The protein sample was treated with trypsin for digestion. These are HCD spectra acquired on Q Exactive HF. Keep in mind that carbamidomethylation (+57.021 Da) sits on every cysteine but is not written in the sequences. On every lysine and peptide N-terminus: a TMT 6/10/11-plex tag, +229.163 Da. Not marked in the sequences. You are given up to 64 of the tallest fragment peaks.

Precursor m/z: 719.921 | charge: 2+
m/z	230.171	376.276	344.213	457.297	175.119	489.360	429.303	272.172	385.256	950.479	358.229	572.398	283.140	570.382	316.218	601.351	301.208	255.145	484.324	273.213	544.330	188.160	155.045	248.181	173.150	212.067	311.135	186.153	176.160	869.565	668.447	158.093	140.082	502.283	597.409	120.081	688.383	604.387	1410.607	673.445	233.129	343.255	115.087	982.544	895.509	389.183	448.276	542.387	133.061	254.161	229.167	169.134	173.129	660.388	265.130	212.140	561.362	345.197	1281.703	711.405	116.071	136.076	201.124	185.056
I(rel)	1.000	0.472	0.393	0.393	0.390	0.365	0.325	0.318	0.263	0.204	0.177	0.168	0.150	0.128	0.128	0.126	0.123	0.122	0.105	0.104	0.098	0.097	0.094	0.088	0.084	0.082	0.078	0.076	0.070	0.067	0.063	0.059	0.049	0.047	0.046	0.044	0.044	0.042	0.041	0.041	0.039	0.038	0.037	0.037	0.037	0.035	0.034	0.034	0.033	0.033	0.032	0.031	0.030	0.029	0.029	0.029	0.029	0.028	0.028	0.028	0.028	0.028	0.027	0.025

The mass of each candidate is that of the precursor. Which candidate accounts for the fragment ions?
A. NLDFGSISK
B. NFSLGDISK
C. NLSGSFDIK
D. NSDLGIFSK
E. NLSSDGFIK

Answer: C (NLSGSFDIK). Matched b and y ions: 4 for A, 2 for B, 11 for C, 2 for D and 8 for E.

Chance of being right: 99%
Explained peaks: intact tag at 230.171, y1 at 376.276, b1 at 344.213, b2 at 457.297, y2 at 489.360, a2 at 429.303, b7 at 950.479, a1 at 316.218, b4 at 601.351, b3 at 544.330, imm F at 120.081, b5 at 688.383, y3 at 604.387, y7 at 982.544, y6 at 895.509, a5 at 660.388, prec-NH3++ at 711.405